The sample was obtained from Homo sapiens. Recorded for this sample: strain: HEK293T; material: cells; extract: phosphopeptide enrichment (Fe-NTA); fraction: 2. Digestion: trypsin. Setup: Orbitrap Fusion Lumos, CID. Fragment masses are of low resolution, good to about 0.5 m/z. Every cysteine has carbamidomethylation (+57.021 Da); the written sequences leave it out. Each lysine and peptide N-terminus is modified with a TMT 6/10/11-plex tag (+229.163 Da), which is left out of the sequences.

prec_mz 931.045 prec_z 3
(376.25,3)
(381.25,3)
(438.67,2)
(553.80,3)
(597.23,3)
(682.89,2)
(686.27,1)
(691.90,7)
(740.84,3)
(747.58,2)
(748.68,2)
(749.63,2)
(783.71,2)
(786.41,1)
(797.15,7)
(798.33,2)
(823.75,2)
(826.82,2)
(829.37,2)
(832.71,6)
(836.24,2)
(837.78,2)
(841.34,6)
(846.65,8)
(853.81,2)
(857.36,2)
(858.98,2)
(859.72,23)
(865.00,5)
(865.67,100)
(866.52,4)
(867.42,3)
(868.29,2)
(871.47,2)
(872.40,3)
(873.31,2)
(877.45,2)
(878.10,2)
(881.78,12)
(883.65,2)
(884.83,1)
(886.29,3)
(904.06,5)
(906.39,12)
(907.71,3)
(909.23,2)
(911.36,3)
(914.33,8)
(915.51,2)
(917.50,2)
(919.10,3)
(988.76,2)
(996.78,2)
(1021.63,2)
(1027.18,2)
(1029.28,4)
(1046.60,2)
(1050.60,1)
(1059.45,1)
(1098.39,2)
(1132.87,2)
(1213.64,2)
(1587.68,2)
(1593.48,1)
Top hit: TPEELDDS[+79.9663]DFETEDFDVRS[+79.9663]R
Reliability: highly likely, 95%
Also possible: TPEELDDS[+79.9663]DFET[+79.9663]EDFDVRSR, less likely, 5%
The fragments leave the site open.
Calculated monoisotopic mass: 2790.1150 Da | Explained intensity: 20% | Bonds covered: 5 of 19 | Residues whose order the peaks leave open: T1-D6, S8-D9, F10-E13, D14-D16, V17-R20
Matched peaks under the best match: [(381.25, "y6-98(2+)"), (553.80, "y9-98(2+)"), (597.23, "y4"), (691.90, "y11-98(2+)"), (740.84, "y11(2+)"), (832.71, "y13-98(2+)"), (841.34, "y6-18"), (881.78, "y13(2+)"), (909.23, "b13(2+)"), (914.33, "b6"), (915.51, "b6+i"), (1029.28, "b7"), (1213.64, "b9-98")]